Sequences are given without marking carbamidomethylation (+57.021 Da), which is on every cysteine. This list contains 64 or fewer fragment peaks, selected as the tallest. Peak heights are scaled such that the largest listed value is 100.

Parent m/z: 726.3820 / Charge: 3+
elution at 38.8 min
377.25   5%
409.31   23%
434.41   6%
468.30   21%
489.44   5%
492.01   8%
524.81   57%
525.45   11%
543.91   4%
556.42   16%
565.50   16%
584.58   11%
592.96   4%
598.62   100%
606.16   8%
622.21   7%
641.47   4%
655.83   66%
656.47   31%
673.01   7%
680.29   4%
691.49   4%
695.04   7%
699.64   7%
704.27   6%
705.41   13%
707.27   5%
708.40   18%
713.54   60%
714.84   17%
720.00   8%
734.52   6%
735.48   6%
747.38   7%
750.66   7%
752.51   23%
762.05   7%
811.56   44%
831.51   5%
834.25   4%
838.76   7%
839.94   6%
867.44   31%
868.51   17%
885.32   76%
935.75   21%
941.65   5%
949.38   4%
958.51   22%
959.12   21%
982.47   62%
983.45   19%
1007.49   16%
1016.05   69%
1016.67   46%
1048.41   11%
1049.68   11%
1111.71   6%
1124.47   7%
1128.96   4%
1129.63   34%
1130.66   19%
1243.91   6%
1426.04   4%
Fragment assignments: 409.31: y3, 556.42: y4, 752.51: y6, 867.44: y7, 434.41: y7(2+), 982.47: y8, 492.01: y8(2+), 1129.63: y9, 565.50: y9(2+), 622.21: y10(2+), 750.66: y13(2+), 935.75: b9, 468.30: b9(2+), 524.81: b10(2+), 598.62: b11(2+), 655.83: b12(2+), 1426.04: b13, 713.54: b13(2+), 762.05: b14(2+), 811.56: b15(2+), 885.32: b16(2+), 958.51: b17(2+), 1016.05: b18(2+), 734.52: y6-18, 1007.49: b18-18(2+) or b18-17(2+), 868.51: y7 iso1, 983.45: y8 iso1, 1130.66: y9 iso1
Top hit: RPLLVVGAELFDDPVM(+15.99)FDK (confidence 0.99)
Mods: oxidation on M16 | Formula: C100H157N23O29S | Error: +0.2 ppm | Share of listed intensity explained: 72% | Backbone bonds with an ion: 11 of 18 | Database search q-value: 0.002

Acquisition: Experimental condition: organism: bioreactor sludge microbial community; material: anaerobic bioreactor sludge; treatment: oleate (C18:1); medium: oleate; extract: SDS-PAGE gel fraction, trypsin digest; method: nanoLC-MS/MS, LTQ-Orbitrap. Cleavage enzyme: trypsin. The fragmentation method was CID. MS2 resolution: low (0.5 m/z tolerance).